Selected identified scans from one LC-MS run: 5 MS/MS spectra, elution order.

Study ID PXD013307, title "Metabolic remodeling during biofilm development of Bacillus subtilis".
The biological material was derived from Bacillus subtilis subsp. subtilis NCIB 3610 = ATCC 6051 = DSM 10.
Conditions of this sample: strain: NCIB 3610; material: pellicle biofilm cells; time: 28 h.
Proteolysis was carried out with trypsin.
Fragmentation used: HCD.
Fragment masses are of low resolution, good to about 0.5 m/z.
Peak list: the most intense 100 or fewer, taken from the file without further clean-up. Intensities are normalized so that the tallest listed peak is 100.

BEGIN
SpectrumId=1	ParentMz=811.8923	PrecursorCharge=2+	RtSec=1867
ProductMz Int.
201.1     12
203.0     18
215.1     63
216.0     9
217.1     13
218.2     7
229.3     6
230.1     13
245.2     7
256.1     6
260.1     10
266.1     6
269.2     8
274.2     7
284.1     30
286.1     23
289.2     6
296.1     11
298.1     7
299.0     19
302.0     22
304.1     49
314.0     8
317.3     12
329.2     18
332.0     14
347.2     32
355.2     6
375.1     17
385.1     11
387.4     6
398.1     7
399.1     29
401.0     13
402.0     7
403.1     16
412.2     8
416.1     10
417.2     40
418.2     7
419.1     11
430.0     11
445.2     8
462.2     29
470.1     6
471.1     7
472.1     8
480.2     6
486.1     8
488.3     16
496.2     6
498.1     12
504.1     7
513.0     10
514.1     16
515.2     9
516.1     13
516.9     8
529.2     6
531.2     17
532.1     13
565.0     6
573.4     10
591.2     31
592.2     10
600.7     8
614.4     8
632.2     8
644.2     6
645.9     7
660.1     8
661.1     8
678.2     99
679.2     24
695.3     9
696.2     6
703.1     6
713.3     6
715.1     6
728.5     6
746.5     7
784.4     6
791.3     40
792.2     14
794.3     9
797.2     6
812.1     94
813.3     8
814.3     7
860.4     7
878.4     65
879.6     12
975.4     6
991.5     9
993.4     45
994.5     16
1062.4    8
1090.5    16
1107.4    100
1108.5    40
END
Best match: LTSDVNDSISEDSIK [0.99]
Monoisotopic mass: 1621.7683 Da | Error: +1.1 ppm | Cleavages seen: 12 of 14 | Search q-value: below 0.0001 | Residues whose order the peaks leave open: L1-T2, I14-K15
Fragment ions:
215.1 b2
260.1 y2
274.2 a3
284.1 b3-H2O
302.0 b3
329.2 y3-H2O
347.2 y3
399.1 b4-H2O
417.2 b4
418.2 b4 M+1
462.2 y4
488.3 a5 or y9-H2O++
498.1 b5-H2O
516.1 b5
591.2 y5
592.2 y5 M+1
678.2 y6
679.2 y6 M+1
791.3 y7
792.2 y7 M+1
860.4 y8-H2O
878.4 y8
879.6 y8 M+1
975.4 y9-H2O
993.4 y9
994.5 y9 M+1
1090.5 y10-NH3
1107.4 y10
1108.5 y10 M+1

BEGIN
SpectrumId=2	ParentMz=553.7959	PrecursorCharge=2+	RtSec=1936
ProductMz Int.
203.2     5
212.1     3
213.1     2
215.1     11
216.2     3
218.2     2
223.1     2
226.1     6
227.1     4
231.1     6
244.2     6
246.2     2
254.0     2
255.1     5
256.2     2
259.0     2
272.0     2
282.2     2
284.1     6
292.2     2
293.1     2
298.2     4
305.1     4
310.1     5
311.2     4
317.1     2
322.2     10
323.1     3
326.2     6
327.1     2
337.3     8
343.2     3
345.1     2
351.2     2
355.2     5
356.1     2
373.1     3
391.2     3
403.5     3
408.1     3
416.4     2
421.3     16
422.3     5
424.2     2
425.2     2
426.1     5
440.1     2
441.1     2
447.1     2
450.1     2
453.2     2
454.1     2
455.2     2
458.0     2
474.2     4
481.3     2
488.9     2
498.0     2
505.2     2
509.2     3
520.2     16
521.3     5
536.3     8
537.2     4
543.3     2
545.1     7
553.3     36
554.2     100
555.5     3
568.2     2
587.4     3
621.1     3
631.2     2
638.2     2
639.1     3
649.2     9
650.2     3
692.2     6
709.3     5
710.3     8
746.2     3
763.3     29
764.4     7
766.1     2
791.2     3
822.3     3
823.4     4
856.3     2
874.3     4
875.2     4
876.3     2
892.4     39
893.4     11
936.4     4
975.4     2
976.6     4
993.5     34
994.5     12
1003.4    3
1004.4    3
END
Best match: ITENEVVFR [0.99]
Monoisotopic mass: 1105.5768 Da | Error: +0.4 ppm | Cleavages seen: 7 of 8 | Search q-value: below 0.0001 | Residues whose order the peaks leave open: F8-R9
Fragment ions:
215.1 b2
305.1 y2-NH3
322.2 y2
326.2 b3-H2O
421.3 y3
422.3 y3 M+1
440.1 b4-H2O
441.1 b4-NH3
520.2 y4
521.3 y4 M+1
631.2 y5-H2O
649.2 y5
650.2 y5 M+1
763.3 y6
764.4 y6 M+1
892.4 y7
893.4 y7 M+1
975.4 y8-H2O
993.5 y8
994.5 y8 M+1

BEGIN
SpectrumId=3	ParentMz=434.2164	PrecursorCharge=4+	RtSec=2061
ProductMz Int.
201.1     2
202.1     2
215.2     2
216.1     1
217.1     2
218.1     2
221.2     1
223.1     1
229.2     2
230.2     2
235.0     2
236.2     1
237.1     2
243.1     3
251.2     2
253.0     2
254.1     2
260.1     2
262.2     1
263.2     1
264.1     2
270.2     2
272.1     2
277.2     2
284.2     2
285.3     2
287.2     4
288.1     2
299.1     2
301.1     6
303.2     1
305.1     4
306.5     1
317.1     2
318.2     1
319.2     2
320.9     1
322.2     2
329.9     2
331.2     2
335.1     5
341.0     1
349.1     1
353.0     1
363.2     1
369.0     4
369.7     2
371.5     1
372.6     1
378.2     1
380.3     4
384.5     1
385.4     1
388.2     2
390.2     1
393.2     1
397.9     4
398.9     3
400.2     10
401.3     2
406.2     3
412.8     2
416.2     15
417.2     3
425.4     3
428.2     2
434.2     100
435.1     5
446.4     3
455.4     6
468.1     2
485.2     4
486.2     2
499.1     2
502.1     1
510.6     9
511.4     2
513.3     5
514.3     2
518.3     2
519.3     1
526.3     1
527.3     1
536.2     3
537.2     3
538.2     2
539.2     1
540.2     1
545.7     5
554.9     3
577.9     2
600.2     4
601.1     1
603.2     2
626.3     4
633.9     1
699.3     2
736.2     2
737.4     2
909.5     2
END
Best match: YHVIIAQDGHDYFR [0.99]
Monoisotopic mass: 1732.8322 Da | Error: +2.5 ppm | Cleavages seen: 8 of 13 | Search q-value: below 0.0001 | Residues whose order the peaks leave open: Y1-H2, A6-Q7, D8-H10, F13-R14
Fragment ions:
301.1 b2
322.2 y2
400.2 b3
401.3 b3 M+1
455.4 y7++
485.2 y3
510.6 y8-H2O++ or y8-NH3++
513.3 b4
514.3 b4 M+1
554.9 y9++
600.2 y4
601.1 y4 M+1
626.3 b5
909.5 y7

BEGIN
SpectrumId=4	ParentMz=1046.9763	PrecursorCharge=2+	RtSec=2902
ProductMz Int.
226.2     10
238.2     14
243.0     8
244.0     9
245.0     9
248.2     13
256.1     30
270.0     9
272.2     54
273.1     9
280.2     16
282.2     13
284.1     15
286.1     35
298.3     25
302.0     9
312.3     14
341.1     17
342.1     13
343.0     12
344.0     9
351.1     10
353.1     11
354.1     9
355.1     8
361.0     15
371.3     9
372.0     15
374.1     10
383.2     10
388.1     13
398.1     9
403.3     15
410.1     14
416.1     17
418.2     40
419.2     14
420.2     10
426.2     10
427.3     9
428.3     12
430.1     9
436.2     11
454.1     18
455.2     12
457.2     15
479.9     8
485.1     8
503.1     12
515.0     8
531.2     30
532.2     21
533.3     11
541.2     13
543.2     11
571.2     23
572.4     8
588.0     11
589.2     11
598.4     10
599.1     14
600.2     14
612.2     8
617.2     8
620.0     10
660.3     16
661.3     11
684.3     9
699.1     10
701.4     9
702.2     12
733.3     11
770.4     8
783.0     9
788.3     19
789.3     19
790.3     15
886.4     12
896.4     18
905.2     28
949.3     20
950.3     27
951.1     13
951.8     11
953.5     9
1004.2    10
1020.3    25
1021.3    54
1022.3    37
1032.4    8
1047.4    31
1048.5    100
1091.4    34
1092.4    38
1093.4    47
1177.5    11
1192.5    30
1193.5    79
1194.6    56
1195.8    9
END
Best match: IGDPASC[Carbamidomethyl]SLTAAC[Carbamidomethyl]EELGWR [0.99]
Monoisotopic mass: 2091.9354 Da | Error: +1.3 ppm | Cleavages seen: 13 of 18 | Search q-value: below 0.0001 | Residues whose order the peaks leave open: I1-D3, C7-S8, G17-R19
Fragment ions:
286.1 b3
383.2 b4
418.2 y3
419.2 y3 M+1
426.2 a5
436.2 b5-H2O
454.1 b5
531.2 y4
541.2 b6
660.3 y5
788.3 b8
789.3 y6
949.3 y7
1020.3 y8
1091.4 y9
1192.5 y10

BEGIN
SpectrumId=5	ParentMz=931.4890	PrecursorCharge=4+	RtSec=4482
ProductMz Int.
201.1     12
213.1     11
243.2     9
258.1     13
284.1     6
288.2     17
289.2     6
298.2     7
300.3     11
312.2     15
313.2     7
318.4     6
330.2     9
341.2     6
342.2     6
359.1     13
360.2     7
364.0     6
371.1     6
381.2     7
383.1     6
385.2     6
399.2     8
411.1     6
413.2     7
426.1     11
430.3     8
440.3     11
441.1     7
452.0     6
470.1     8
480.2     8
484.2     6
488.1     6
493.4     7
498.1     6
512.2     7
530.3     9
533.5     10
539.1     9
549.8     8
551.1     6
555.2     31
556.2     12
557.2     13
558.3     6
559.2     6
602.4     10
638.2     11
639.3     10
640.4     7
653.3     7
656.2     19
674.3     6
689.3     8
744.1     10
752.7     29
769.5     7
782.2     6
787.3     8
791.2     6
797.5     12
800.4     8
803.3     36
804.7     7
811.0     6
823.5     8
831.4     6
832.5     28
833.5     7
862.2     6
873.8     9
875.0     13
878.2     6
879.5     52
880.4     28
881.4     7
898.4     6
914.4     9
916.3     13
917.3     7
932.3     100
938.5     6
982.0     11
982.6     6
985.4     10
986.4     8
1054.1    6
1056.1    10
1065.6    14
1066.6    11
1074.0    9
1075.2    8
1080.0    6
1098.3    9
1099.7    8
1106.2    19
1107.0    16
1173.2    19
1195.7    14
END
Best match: SAVTESVLESIISPVTM[Oxidation]SEFLEEYWPVKPLVAR [0.99]
Monoisotopic mass: 3721.9165 Da | Error: +2.8 ppm | Cleavages seen: 12 of 32 | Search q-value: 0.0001 | Residues whose order the peaks leave open: S1-V3, E9-S13, P14-V15, T16-M17, S18-Y24, P26-K28, P29-R33
Fragment ions:
258.1 b3
288.2 b6++
341.2 b4-H2O
359.1 b4
440.3 y8++ or y4-H2O
488.1 b5
555.2 y5
556.2 y5 M+1
557.2 b6-H2O
558.3 b6-H2O M+1
656.2 b7-H2O
674.3 b7
787.3 b8
803.3 y20+++
879.5 y8
880.4 y8 M+1
898.4 b9-H2O
982.0 y16++
985.4 b10-H2O
986.4 b10-H2O M+1
1065.6 y9
1066.6 y9 M+1
1106.2 y18++